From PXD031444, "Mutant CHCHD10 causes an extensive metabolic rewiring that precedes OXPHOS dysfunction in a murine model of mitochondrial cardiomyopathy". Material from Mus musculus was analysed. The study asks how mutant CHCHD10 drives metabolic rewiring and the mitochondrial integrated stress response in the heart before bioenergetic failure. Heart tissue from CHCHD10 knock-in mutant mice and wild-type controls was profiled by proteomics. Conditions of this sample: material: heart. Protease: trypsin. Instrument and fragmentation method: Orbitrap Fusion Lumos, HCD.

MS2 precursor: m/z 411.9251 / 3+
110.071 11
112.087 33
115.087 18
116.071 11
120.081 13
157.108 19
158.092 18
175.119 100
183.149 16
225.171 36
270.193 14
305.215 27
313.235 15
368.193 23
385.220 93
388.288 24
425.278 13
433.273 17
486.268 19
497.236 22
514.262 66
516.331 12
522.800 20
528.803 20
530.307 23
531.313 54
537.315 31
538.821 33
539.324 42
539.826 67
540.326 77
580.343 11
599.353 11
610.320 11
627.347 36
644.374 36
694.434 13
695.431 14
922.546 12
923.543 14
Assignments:
y1: 175.119
b3: 385.220
b4: 514.262
b5: 627.347
imm(R-NH3): 112.087
intact tag: 305.215
b3-NH3: 368.193
b4-NH3: 497.236
y1-H2O: 157.108
a4: 486.268
y1-NH3: 158.092
b2: 270.193
y4++: 425.278
b5-NH3: 610.320
a5: 599.353
Peptide matches:
1) RLDELK[TMTpro]R (0.99)
Elemental formula: C47[13C]7H97N15[15N]2O15; Calculated monoisotopic mass: 1232.7526 Da; Error: +0.7 ppm; Backbone bonds with an ion: 5 of 6; Neutral mass: 1232.753 Da; Residues the ladder does not order: R1-L2